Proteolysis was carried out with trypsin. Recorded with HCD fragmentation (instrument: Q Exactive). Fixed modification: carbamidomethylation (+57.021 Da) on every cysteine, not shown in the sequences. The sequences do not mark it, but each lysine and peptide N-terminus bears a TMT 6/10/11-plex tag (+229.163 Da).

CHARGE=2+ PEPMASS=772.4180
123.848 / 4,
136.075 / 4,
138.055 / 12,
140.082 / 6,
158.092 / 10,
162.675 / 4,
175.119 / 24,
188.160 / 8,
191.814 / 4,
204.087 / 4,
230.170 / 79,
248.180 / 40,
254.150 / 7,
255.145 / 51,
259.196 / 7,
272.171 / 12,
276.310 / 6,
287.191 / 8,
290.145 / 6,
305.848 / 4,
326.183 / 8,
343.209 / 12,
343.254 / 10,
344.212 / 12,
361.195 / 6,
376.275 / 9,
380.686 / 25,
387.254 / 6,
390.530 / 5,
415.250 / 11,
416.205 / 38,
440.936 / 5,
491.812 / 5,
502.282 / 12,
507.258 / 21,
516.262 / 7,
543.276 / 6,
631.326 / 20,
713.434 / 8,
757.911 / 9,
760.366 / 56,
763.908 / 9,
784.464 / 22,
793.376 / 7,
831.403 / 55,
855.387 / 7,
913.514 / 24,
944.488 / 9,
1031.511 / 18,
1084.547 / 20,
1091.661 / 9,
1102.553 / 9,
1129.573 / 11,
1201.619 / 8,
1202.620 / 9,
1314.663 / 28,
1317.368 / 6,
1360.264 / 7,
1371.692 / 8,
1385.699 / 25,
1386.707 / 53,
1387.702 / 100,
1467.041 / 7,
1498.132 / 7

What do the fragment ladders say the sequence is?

With a charge of 2+, the precursor at m/z 772.4180 amounts to 1542.821 Da as a neutral molecule.

We read the y series from the C-terminus, starting from water plus a proton (19.018):
y1 175.119: +156.101 = R
y2 272.171: +97.052 = P
y3 343.209: +71.038 = A
y 713.434: +370.225 = an unread stretch
y 784.464: +71.030 = A
y 913.514: +129.050 = E
y 1129.573: +216.059 = possibly D + T, or E + S
The gap from the last y ion to the whole peptide (MH+) is 414.26, which corresponds to possibly A + N, or G + Q, after taking off the terminal +229.16

b series, read from the N-terminus, starting from a proton (1.007):
b1 287.191: +286.184 = G with the terminal +229.16
b2 344.212: +57.021 = G
b3 415.250: +71.038 = A
b4 502.282: +87.032 = S
b5 631.326: +129.044 = E
b6 760.366: +129.040 = E
b7 831.403: +71.037 = A
b8 944.488: +113.085 = L/I
b9 1031.511: +87.023 = S
b10 1102.553: +71.042 = A
b11 1201.619: +99.066 = V
Gap from the last b ion to MH+ - H2O: 324.20 = an unread stretch

So the match is GGASEEALSAVAPR, and its mass works out to 1542.820 Da. The steps do not tell L from I, so the letters chosen there are not shown by the ladders.

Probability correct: 0.99
What each peak is:
230.170	intact tag
760.366	b6
831.403	b7
255.145	y2-17
175.119	y1
913.514	y9
784.464	y8
1084.547	b10-18
631.326	b5
1031.511	b9
344.212	b2
502.282	b4
272.171	y2
343.209	y3
415.250	b3
1129.573	y11
158.092	y1-17
944.488	b8
763.908	precursor-17^2+
1102.553	b10
1202.620	b11 iso1
287.191	b1
326.183	y3-17
713.434	y7
1201.619	b11
259.196	a1
387.254	a3